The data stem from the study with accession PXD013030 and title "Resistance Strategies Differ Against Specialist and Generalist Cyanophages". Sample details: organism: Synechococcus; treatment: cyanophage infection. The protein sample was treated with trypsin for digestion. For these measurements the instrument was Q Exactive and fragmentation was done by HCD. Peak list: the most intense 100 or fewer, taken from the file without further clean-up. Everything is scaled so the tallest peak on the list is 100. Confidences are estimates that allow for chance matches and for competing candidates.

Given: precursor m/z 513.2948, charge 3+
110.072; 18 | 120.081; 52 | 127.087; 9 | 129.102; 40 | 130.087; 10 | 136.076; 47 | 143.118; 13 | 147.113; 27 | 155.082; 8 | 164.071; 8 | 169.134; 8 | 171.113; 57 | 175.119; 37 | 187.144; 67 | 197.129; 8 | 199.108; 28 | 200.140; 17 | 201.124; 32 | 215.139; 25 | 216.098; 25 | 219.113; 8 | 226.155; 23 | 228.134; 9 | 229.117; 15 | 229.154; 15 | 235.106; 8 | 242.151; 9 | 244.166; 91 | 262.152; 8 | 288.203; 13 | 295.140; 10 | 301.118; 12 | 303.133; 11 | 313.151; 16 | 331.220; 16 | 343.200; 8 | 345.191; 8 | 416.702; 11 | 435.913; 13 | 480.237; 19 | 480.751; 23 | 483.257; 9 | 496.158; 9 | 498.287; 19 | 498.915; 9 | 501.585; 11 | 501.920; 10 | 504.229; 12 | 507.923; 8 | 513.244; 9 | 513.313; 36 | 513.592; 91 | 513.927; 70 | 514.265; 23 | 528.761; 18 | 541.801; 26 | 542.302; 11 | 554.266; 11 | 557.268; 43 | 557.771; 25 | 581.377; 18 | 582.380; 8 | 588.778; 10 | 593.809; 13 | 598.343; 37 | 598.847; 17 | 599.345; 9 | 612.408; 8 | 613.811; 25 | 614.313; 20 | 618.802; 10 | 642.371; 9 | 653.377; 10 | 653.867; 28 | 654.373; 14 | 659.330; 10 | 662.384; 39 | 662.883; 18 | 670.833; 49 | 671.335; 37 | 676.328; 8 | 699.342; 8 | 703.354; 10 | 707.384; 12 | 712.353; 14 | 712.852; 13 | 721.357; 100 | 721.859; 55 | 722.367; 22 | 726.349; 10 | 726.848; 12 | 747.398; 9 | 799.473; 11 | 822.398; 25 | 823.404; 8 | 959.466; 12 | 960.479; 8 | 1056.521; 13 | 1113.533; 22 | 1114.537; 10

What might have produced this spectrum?
TLQLSPELPLN(deam)RR
Confidence: highly likely, 95%

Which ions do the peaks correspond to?
175.119 [y1], 331.220 [y2], 498.287 [y8^2], 541.801 [y9^2], 598.343 [y10^2], 215.139 [b2], 343.200 [b3], 653.867 [y11-NH3^2], 197.129 [b2-H2O], 187.144 [a2], 542.302 [y9^2 isotope], 598.847 [y10^2 isotope], 599.345 [y10^2 2nd isotope], 654.373 [y11-NH3^2 isotope]

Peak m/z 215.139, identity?
Identity of m/z 215.139: b2 - the first 2 residues (TL), charge 1+.